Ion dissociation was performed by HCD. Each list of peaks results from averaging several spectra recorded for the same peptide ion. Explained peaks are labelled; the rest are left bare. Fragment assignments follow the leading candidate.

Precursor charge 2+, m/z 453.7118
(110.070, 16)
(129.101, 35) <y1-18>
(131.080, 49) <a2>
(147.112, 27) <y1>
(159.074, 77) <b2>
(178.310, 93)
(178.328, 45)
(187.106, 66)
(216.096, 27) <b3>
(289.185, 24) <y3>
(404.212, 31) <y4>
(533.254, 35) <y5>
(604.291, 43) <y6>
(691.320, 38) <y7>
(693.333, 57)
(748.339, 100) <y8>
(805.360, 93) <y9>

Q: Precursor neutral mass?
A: 905.409 Da, i.e. (m/z − 1.00728) × 2.

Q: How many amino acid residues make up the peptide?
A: 10 residues in total.

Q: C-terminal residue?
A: K (lysine).

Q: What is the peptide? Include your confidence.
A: TGGSAEDAAK, 99%

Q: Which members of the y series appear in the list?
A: y1, y3, y4, y5, y6, y7, y8 and y9.